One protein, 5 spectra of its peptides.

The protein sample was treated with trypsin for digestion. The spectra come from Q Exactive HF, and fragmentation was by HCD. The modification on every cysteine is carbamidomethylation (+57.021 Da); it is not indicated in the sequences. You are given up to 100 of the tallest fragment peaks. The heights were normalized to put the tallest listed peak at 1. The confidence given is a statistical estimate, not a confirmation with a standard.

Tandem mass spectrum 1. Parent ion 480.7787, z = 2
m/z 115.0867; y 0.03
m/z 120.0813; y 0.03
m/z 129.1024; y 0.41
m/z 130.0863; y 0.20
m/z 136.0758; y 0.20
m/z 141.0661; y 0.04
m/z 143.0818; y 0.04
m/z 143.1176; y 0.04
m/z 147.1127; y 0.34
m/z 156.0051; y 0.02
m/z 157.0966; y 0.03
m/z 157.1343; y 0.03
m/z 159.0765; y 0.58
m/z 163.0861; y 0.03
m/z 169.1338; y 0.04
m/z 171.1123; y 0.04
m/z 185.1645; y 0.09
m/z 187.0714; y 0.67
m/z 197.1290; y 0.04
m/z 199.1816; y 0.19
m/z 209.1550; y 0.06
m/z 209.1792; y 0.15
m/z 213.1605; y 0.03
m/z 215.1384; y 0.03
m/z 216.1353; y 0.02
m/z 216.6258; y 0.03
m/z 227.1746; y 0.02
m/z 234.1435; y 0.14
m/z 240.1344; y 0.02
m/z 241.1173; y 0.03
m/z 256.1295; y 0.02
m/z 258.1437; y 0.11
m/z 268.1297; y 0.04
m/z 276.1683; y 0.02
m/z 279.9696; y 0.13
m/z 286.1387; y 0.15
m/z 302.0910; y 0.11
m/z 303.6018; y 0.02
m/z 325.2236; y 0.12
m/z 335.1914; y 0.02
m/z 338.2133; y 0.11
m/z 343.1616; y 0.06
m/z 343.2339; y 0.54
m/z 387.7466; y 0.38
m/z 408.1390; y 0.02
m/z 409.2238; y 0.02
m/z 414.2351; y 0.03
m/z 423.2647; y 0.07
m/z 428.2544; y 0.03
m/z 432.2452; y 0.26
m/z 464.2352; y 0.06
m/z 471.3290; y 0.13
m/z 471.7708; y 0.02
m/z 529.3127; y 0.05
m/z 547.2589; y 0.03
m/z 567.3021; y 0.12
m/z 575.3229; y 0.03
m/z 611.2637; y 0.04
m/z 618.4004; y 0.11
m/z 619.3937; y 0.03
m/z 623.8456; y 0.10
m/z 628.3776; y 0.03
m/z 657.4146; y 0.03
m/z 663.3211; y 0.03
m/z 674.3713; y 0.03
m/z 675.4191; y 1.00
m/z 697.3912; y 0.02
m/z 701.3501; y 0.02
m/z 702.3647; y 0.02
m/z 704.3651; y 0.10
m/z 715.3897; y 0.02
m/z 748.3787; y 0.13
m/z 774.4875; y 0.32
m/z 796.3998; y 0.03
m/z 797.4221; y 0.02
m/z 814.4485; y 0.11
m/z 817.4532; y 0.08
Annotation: 147.1127 -> y1 | 343.2339 -> y3 | 471.3290 -> y4 | 618.4004 -> y5 | 675.4191 -> y6 | 338.2133 -> y6++ | 774.4875 -> y7 | 387.7466 -> y7++ | 423.2647 -> y8++ | 187.0714 -> b2 | 286.1387 -> b3 | 343.1616 -> b4 | 814.4485 -> b8 | 129.1024 -> y1-H2O | 130.0863 -> y1-NH3 | 325.2236 -> y3-H2O | 268.1297 -> b3-H2O | 797.4221 -> b8-NH3 | 159.0765 -> a2 | 258.1437 -> a3 | 471.7708 -> prec-H2O++ | 143.1176 -> AV-CO internal | 157.0966 -> VG internal | 169.1338 -> PV-CO internal | 171.1123 -> AV internal | 197.1290 -> PV internal | 276.1683 -> FK internal | 120.0813 -> immonium F
Peptide call: DAVGFKPVK [confident]

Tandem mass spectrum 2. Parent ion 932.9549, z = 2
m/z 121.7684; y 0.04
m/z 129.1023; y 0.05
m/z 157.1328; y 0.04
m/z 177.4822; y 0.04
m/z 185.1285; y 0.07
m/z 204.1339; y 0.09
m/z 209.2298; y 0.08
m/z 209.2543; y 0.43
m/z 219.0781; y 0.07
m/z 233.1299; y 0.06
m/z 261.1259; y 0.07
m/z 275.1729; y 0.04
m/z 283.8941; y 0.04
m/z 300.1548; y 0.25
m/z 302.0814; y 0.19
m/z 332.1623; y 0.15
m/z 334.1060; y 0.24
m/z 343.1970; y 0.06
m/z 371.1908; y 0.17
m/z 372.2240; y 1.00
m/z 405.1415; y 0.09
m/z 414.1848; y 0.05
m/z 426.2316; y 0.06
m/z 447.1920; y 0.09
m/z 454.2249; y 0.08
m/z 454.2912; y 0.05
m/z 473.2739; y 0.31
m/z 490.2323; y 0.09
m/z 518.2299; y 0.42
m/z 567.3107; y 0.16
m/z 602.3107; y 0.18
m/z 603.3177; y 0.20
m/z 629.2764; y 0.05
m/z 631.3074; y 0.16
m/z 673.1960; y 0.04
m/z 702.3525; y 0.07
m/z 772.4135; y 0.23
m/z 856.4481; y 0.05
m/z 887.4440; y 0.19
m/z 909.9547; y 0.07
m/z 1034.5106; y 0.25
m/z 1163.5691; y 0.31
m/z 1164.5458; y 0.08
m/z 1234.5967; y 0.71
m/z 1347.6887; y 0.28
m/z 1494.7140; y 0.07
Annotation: 204.1339 -> y2 | 275.1729 -> y3 | 372.2240 -> y4 | 473.2739 -> y5 | 602.3107 -> y6 | 772.4135 -> y8 | 887.4440 -> y9 | 1034.5106 -> y10 | 1163.5691 -> y11 | 1234.5967 -> y12 | 1347.6887 -> y13 | 1494.7140 -> y14 | 185.1285 -> b2 | 300.1548 -> b3 | 371.1908 -> b4 | 518.2299 -> b5 | 631.3074 -> b6 | 702.3525 -> b7 | 129.1023 -> y1-H2O | 567.3107 -> b6-CH4SO | 157.1328 -> a2 | 343.1970 -> a4 | 490.2323 -> a5 | 603.3177 -> a6 | 219.0781 -> AM(+15.99) internal | 233.1299 -> M(+15.99)I-CO internal | 261.1259 -> M(+15.99)I internal | 332.1623 -> AM(+15.99)I internal | 334.1060 -> DAM(+15.99) internal | 405.1415 -> ADAM(+15.99) internal | 447.1920 -> DAM(+15.99)I internal
Peptide call: LADAM(+15.99)IAEFDGLETPAGK [confident]

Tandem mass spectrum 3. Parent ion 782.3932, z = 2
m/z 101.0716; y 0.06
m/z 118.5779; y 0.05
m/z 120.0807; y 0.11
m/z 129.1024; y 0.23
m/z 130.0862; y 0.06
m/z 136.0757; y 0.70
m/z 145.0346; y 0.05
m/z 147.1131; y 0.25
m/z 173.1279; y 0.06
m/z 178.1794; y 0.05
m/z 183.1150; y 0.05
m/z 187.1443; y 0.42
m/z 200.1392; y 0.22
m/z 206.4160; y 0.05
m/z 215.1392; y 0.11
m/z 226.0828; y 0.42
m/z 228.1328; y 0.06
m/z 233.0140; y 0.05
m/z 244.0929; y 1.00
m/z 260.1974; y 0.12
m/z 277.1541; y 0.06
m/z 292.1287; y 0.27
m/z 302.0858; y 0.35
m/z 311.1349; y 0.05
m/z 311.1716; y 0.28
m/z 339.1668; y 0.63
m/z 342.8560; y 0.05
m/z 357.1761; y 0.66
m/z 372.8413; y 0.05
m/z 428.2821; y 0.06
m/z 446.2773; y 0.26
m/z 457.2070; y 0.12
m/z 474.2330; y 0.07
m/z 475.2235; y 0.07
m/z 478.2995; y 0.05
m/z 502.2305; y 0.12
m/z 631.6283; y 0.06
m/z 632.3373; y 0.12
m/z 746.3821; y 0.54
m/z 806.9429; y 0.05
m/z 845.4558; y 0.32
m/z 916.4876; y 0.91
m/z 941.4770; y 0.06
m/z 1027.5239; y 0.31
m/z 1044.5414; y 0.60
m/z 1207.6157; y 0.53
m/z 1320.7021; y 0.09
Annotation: 147.1131 -> y1 | 260.1974 -> y2 | 446.2773 -> y3 | 632.3373 -> y5 | 746.3821 -> y6 | 845.4558 -> y7 | 916.4876 -> y8 | 1044.5414 -> y9 | 1207.6157 -> y10 | 1320.7021 -> y11 | 244.0929 -> b2 | 357.1761 -> b3 | 129.1024 -> y1-H2O | 130.0862 -> y1-NH3 | 1027.5239 -> y9-NH3 | 226.0828 -> b2-H2O | 339.1668 -> b3-H2O | 502.2305 -> b4-H2O | 200.1392 -> NL-CO internal | 228.1328 -> NL internal | 277.1541 -> LY internal | 292.1287 -> YQ internal | 101.0716 -> immonium Q | 136.0757 -> immonium Y
Peptide call: ENLYQAVNGEWLK [confident]

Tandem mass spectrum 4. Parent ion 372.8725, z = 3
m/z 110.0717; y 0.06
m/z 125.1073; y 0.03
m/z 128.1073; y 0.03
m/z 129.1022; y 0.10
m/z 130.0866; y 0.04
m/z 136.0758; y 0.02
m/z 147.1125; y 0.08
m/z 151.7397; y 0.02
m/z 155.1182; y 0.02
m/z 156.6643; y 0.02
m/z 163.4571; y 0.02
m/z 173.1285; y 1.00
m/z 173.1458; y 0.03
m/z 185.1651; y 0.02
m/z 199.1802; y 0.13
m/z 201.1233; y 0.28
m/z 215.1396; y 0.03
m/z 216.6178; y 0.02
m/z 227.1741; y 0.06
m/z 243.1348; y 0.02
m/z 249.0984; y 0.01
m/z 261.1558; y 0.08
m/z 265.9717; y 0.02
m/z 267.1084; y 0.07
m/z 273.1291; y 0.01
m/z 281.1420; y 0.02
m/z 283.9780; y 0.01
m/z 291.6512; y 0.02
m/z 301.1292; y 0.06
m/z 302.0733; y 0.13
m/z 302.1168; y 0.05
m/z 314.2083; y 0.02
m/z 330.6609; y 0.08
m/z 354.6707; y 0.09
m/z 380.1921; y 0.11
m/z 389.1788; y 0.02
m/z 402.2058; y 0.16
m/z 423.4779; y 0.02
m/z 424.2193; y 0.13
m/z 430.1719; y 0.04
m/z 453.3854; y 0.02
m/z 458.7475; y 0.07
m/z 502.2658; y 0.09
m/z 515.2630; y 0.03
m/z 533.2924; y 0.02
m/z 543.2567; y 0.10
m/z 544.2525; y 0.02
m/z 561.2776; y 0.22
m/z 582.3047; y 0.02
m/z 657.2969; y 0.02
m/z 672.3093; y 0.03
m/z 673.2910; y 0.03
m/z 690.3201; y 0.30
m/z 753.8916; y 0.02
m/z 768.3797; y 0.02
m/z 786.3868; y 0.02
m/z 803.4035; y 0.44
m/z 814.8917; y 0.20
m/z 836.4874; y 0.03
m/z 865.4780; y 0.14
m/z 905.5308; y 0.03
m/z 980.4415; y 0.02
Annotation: 147.1125 -> y1 | 261.1558 -> y2 | 424.2193 -> y3 | 561.2776 -> y4 | 281.1420 -> y4++ | 690.3201 -> y5 | 803.4035 -> y6 | 402.2058 -> y6++ | 458.7475 -> y7++ | 502.2658 -> y8++ | 201.1233 -> b2 | 314.2083 -> b3 | 129.1022 -> y1-H2O | 130.0866 -> y1-NH3 | 544.2525 -> y4-NH3 | 672.3093 -> y5-H2O | 673.2910 -> y5-NH3 | 173.1285 -> a2 | 199.1802 -> II-CO internal | 215.1396 -> IE-CO internal | 227.1741 -> II internal | 243.1348 -> IE internal | 249.0984 -> EH-H2O internal | 267.1084 -> EH internal | 301.1292 -> HY internal | 380.1921 -> IEH internal | 430.1719 -> EHY internal | 543.2567 -> IEHY internal | 110.0717 -> immonium H | 136.0758 -> immonium Y
Peptide call: LSIIEHYNK [confident]

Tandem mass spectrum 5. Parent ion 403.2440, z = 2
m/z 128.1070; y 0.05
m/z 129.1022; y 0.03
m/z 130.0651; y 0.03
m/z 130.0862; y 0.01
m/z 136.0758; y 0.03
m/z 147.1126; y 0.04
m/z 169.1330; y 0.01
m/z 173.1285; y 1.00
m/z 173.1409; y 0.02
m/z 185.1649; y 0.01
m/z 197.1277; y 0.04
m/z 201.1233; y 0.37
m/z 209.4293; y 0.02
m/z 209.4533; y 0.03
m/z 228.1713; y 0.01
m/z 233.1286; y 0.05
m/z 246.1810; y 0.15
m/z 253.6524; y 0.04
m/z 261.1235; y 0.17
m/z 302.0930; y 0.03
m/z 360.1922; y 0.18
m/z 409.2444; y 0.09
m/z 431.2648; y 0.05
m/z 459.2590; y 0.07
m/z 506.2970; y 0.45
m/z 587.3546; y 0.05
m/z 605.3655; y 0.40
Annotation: 147.1126 -> y1 | 246.1810 -> y2 | 409.2444 -> y3 | 506.2970 -> y4 | 253.6524 -> y4++ | 605.3655 -> y5 | 201.1233 -> b2 | 129.1022 -> y1-H2O | 130.0862 -> y1-NH3 | 228.1713 -> y2-H2O | 173.1285 -> a2 | 169.1330 -> VP-CO internal | 197.1277 -> VP internal | 233.1286 -> PY-CO internal | 261.1235 -> PY internal | 360.1922 -> VPY internal | 459.2590 -> VPYV internal | 136.0758 -> immonium Y
Peptide call: SIVPYVK [confident]

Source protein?
Peptidase M13 (BSQ49_11725, A0A3Q8CTP1, Liquorilactobacillus hordei).

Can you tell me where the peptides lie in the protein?
ENLYQAVNGEWLK (12-24), DAVGFKPVK (85-93), SIVPYVK (200-206), LSIIEHYNK (416-424), LADAMIAEFDGLETPAGK (517-534).

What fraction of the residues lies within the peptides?
The protein has 635 residues and they cover 56 of them (9%).